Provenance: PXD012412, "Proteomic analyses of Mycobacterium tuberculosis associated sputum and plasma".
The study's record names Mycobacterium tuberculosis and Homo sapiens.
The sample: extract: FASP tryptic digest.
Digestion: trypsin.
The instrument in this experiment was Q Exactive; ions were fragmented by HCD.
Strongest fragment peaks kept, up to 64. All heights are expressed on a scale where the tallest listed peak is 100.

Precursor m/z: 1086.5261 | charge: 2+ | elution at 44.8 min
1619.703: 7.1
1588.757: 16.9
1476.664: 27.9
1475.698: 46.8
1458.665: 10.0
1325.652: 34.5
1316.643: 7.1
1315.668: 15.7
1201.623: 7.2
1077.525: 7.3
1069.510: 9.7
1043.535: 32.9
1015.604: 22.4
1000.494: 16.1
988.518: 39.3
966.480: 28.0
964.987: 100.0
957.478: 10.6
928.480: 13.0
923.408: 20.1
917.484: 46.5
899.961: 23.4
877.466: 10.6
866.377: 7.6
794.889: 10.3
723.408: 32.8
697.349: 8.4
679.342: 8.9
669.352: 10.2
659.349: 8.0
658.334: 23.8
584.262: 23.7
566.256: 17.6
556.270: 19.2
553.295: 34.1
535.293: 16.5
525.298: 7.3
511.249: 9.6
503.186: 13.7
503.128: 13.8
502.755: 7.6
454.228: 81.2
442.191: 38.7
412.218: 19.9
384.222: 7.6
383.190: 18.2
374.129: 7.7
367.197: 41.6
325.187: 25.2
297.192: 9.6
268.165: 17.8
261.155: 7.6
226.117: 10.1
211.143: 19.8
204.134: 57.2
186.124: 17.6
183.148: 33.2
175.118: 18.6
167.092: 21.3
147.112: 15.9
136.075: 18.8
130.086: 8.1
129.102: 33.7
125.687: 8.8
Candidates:
* GDSGGPLLC(+57.02)NNVAH(+57.02)GIVSYGK - 0.75
* anything else - 0.25
Observed mass: 2171.038 Da
Peak labels:
1619.703: 7.1 <?>
1588.757: 16.9 <y14>
1476.664: 27.9 <?>
1475.698: 46.8 <y13>
1458.665: 10.0 <y13-NH3>
1325.652: 34.5 <?>
1316.643: 7.1 <?>
1315.668: 15.7 <y12>
1201.623: 7.2 <y11>
1077.525: 7.3 <prec-H2O++>
1069.510: 9.7 <?>
1043.535: 32.9 <?>
1015.604: 22.4 <?>
1000.494: 16.1 <y19++>
988.518: 39.3 <y9>
966.480: 28.0 <?>
964.987: 100.0 <?>
957.478: 10.6 <?>
928.480: 13.0 <y17++>
923.408: 20.1 <?>
917.484: 46.5 <y8>
899.961: 23.4 <y16++>
877.466: 10.6 <?>
866.377: 7.6 <?>
794.889: 10.3 <y14++>
723.408: 32.8 <y7>
697.349: 8.4 <b8>
679.342: 8.9 <b8-H2O>
669.352: 10.2 <a8>
659.349: 8.0 <?>
658.334: 23.8 <y12++>
584.262: 23.7 <b7>
566.256: 17.6 <b7-H2O>
556.270: 19.2 <a7>
553.295: 34.1 <y5>
535.293: 16.5 <y5-H2O>
525.298: 7.3 <?>
511.249: 9.6 <?>
503.186: 13.7 <?>
503.128: 13.8 <?>
502.755: 7.6 <?>
454.228: 81.2 <y4>
442.191: 38.7 <?>
412.218: 19.9 <?>
384.222: 7.6 <?>
383.190: 18.2 <?>
374.129: 7.7 <b5>
367.197: 41.6 <y3>
325.187: 25.2 <internal GGPL>
297.192: 9.6 <?>
268.165: 17.8 <internal GPL>
261.155: 7.6 <?>
226.117: 10.1 <?>
211.143: 19.8 <internal PL>
204.134: 57.2 <y2>
186.124: 17.6 <y2-H2O>
183.148: 33.2 <internal PL-CO>
175.118: 18.6 <?>
167.092: 21.3 <?>
147.112: 15.9 <y1>
136.075: 18.8 <imm. Y>
130.086: 8.1 <y1-NH3>
129.102: 33.7 <y1-H2O>
125.687: 8.8 <?>